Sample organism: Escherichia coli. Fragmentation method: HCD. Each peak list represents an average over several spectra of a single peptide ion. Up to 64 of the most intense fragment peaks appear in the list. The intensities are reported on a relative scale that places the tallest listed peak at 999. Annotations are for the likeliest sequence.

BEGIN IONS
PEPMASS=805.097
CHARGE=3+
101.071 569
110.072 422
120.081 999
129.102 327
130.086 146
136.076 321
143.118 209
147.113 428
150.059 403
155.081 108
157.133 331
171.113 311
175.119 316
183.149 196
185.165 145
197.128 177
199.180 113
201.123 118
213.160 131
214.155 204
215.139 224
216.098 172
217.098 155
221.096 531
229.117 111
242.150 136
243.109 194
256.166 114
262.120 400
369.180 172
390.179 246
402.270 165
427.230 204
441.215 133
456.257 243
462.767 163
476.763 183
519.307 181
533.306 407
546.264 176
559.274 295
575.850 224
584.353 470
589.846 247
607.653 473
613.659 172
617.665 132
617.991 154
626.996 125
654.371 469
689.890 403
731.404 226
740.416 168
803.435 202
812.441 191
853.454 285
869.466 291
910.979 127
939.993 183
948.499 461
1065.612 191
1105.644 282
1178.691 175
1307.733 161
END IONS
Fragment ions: 150.059: y1, 221.096: y2, 456.257: b4, 584.353: b5, 853.454: b8, 427.230: b8 2+, 476.763: b9 2+, 1065.612: b10, 533.306: b10 2+, 1178.691: b11, 589.846: b11 2+, 1307.733: b12, 654.371: b12 2+, 689.890: b13 2+, 740.416: b14 2+, 812.441: b16 2+, 869.466: b17 2+, 948.499: b19 2+, 731.404: b14-H2O 2+, 803.435: b16-H2O 2+, 910.979: b18-H2O 2+, 242.150: internal GIA, 256.166: internal ALA, 369.180: internal PGDV
Proposed sequence: RGEIKPGDVLIEATSGNTGIALAM
Est. probability: 99%
Molecular formula: C103H177N29O35S | Share of listed intensity explained: 39% | Bond coverage: 14 of 23 | Taxon: Escherichia coli | Order taken from the database: R1-I4, P6-D8, S15-G16, T18-G19, I20-L22